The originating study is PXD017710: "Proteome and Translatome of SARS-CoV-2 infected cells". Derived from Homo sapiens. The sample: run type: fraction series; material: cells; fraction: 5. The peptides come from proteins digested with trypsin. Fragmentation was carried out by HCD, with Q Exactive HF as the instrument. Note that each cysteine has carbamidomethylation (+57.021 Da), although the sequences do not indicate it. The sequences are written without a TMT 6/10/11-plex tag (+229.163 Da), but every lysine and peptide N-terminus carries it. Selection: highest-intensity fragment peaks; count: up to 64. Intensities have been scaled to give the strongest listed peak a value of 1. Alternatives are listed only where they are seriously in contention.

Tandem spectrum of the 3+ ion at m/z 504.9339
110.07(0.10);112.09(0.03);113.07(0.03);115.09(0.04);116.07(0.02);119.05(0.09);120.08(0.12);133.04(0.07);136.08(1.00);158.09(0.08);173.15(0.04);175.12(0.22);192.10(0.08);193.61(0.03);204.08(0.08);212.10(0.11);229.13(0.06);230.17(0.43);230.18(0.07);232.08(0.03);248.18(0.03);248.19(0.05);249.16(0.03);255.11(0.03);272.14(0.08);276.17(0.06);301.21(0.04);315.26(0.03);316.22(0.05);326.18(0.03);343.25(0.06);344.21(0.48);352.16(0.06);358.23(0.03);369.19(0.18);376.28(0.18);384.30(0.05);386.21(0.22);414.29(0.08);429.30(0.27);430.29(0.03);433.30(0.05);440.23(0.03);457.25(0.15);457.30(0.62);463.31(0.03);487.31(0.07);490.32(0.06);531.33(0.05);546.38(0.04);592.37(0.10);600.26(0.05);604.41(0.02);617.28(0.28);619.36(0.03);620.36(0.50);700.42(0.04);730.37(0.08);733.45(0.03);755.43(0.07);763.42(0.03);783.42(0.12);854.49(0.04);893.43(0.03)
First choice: NIYYLCAPNR
Confidence in the match: 0.99
Mods: only the fixed ones
Formula: C65[13C]4H106N17[15N]O18S
Intensity explained: 74%
Bonds covered: 8 of 9
Source protein: Heat shock protein 75 kDa, mitochondrial (TRAP1, Q12931)
Position in protein: 496-505
Protein's organism: Homo sapiens
Measured neutral mass: 1511.780 Da
Labelled peaks: 112.09 imm. R-NH3, 133.04 imm. C(cam), 136.08 imm. Y, 158.09 y1-NH3, 175.12 y1, 193.61 y3 2+, 204.08 int. CA-CO, 212.10 int. PN, 229.13 y4 2+, 230.17 whole tag, 232.08 int. CA, 272.14 y2-NH3, 316.22 a1, 344.21 b1, 369.19 y3-NH3, 386.21 y3, 429.30 a2, 440.23 y4-NH3, 457.25 y4, 457.30 b2, 592.37 a3, 600.26 y5-NH3, 617.28 y5, 620.36 b3, 730.37 y6, 755.43 a4, 783.42 b4, 893.43 y7